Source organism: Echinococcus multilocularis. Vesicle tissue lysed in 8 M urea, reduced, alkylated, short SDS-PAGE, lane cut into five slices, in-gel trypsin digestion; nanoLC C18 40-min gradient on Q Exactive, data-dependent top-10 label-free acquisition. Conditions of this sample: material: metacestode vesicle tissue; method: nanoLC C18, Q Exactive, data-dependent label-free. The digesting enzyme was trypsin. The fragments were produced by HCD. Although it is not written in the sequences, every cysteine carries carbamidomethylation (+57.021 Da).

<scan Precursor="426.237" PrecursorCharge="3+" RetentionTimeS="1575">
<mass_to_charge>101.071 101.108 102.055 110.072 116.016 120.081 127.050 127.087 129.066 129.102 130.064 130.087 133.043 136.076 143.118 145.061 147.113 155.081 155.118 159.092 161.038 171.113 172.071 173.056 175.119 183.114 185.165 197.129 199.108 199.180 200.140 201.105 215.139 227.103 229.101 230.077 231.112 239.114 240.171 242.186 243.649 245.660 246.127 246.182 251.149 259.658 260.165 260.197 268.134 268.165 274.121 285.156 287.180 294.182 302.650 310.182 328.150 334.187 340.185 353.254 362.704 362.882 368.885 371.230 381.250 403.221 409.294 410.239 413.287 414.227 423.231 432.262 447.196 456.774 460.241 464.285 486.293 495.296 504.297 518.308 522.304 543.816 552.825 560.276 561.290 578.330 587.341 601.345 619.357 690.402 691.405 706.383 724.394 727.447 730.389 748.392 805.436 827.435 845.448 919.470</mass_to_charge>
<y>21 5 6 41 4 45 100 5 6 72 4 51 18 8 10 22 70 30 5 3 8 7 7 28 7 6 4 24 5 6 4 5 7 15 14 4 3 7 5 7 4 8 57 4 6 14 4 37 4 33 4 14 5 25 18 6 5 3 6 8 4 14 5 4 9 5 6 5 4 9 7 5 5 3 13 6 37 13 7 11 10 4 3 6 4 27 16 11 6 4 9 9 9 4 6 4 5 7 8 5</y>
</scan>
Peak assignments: imm(K) (101.108), imm(E) (102.055), imm(H) (110.072), y1-H2O (129.102), y1-NH3 (130.087), a2 (145.061), y1 (147.113), b2 (173.056), y2-H2O (242.186), y4++ (243.649), y2 (260.197), internal PGL (268.165), internal TPE (328.150), internal PEL (340.185), y6++ (362.704), y10+++ (368.885), y3-H2O (371.230), internal PGLL (381.250), y7-H2O++ (410.239), y4 (486.293), y9-H2O++ (495.296), y9++ (504.297), internal PGLLH (518.308), y10-H2O++ (543.816), y10++ (552.825), y5 (587.341), internal PGLLHT (619.357), y6-H2O (706.383), y6 (724.394)
Proposed peptide: GDPGLLHTPELK
Confidence: firm, 99%
Not ruled out: n/a
Mods: none; Chemical formula: C57H93N15O18; Calculated mass: 1275.6823 Da; Bond coverage: 7 of 11; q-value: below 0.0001; Protein's organism: Echinococcus multilocularis; Precursor neutral mass: 1275.689 Da; Stretches of unproven order: G1-D2, G4-L6, P9-E10